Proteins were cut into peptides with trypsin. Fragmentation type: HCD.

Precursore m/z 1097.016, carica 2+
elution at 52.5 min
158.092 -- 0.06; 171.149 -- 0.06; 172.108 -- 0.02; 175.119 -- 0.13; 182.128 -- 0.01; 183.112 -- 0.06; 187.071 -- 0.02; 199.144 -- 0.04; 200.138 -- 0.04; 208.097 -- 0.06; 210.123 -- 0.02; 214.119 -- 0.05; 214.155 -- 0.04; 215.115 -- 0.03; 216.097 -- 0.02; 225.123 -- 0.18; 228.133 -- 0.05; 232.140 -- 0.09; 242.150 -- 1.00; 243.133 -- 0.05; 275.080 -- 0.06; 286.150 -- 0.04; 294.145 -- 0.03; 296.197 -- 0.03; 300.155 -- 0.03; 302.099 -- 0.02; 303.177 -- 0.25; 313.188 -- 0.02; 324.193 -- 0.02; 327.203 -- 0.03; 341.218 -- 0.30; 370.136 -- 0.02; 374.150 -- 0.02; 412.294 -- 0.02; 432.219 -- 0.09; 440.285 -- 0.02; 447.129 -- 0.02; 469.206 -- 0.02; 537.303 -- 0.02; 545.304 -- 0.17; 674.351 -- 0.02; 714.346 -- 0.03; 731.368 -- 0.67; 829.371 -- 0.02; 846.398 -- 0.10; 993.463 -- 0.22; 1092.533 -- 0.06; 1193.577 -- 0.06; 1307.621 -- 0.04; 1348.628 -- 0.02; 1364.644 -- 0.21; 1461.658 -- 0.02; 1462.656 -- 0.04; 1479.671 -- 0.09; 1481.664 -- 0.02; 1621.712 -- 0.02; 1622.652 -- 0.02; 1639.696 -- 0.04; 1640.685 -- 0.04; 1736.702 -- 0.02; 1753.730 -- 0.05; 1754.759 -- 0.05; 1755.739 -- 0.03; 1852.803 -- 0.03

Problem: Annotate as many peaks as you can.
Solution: 175.12 (y1) | 232.14 (y2) | 303.18 (y3) | 432.22 (y4) | 545.30 (y5) | 674.35 (y6) | 731.37 (y7) | 846.40 (y8) | 993.46 (y9) | 1092.53 (y10) | 1193.58 (y11) | 1307.62 (y12) | 1364.64 (y13) | 1479.67 (y14) | 1639.70 (y15) | 1753.73 (y16) | 1852.80 (y17) | 242.15 (b2) | 341.22 (b3) | 440.29 (b4) | 1462.66 (b13) | 158.09 (y1-NH3) | 215.12 (y2-NH3) | 286.15 (y3-NH3) | 829.37 (y8-NH3) | 1461.66 (y14-H2O) | 1736.70 (y16-NH3) | 225.12 (b2-NH3) | 324.19 (b3-NH3) | 537.30 (b5-NH3) | 214.16 (a2) | 412.29 (a4) | 171.15 (int(VV-CO)) | 187.07 (int(GE)) | 199.14 (int(VV)) | 200.14 (int(QV-CO)) | 214.12 (int(VN)) | 216.10 (int(NT)) | 228.13 (int(QV)) | 243.13 (int(EL)) | 275.08 (int(NC(cam))) | 300.16 (int(GEL)) | 302.10 (int(DGE)) | 313.19 (int(VVN)) | 327.20 (int(QVV)) | 374.15 (int(VNC(cam))) | 447.13 (int(NC(cam)N(deam)G))

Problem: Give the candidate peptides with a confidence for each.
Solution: LQVVNC(cam)N(deam)GNTVFDGELEAGR (confidence 99%)

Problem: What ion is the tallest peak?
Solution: That peak, m/z 242.150, is b2: the first 2 residues (LQ), charge 1+.

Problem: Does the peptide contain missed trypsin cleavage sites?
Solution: None present.

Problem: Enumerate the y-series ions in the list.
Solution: y1, y2, y3, y4, y5, y6, y7, y8, y9, y10, y11, y12, y13, y14, y15, y16 and y17.